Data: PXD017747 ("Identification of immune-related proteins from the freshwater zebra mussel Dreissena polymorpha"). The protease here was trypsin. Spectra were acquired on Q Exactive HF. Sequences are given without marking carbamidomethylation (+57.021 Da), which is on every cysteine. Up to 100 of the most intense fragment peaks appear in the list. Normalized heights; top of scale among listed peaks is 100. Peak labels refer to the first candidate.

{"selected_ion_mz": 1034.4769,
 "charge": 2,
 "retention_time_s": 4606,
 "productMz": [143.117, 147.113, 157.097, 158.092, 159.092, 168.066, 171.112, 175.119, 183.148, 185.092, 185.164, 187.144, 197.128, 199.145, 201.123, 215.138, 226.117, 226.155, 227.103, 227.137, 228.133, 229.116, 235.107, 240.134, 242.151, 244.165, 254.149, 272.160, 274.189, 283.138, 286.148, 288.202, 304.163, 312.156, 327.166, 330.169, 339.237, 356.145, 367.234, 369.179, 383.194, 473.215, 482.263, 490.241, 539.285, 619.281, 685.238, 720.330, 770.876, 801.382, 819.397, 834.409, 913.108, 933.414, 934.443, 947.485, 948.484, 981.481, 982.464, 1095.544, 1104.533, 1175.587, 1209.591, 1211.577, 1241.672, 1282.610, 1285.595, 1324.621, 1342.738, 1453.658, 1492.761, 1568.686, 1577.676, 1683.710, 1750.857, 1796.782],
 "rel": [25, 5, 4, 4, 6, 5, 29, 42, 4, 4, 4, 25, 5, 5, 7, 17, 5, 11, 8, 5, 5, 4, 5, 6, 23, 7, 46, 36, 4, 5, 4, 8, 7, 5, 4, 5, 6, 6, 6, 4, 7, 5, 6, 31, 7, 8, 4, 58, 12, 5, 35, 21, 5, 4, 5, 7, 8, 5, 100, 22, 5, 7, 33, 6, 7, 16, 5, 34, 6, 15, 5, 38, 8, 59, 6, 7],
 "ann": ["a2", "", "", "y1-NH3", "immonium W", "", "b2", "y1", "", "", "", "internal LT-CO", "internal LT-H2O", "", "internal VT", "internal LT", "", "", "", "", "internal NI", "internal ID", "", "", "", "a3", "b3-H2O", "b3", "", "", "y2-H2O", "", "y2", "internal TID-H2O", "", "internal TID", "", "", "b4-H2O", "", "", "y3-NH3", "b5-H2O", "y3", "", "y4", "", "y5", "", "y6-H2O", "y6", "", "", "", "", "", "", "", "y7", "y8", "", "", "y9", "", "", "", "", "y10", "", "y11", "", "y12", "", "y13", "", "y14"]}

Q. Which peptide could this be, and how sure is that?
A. GLTIDDEDNIYVTEWER (0.99)

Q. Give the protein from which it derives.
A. Uncharacterized protein (DPMN_125413, A0A9D4GY80), residues 669 to 685 (other genes whose proteins hold it: 1).

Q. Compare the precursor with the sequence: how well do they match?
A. Against the calculated m/z of 1034.4789, the error is -1.9 ppm.

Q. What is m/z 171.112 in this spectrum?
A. The ion observed at m/z 171.112 is b2. It represents the first 2 residues (GL), charge 1+.

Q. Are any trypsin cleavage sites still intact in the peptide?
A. No missed cleavages.